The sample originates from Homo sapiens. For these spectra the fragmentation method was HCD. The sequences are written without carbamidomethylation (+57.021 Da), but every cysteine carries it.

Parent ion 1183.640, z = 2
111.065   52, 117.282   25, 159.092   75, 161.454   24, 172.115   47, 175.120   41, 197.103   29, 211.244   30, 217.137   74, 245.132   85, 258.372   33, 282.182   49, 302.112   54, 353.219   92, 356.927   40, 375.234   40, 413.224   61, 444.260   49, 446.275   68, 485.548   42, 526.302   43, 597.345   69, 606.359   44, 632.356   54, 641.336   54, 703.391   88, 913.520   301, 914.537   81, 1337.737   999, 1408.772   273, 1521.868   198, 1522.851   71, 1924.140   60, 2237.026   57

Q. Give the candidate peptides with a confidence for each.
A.
1. MLIWDSVLAPQAQPIAWASLR	99%

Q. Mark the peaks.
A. 159.09 is W immonium | 175.12 is y1 | 217.14 is a2 | 245.13 is b2 | 282.18 is int LAP | 302.11 is int WD | 375.23 is y3 | 446.28 is y4 | 632.36 is y5 | 703.39 is y6 | 913.52 is y8 | 1337.74 is y12 | 1408.77 is y13 | 1521.87 is y14

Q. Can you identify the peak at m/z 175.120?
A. The m/z 175.120 peak is y1, meaning the last residue (R), charge 1+.

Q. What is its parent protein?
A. Zinc finger protein SNAI1 (SNAI1, O95863), residues 58 to 78.

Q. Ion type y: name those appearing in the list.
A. y1, y3, y4, y5, y6, y8, y12, y13 and y14.

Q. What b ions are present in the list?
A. b2.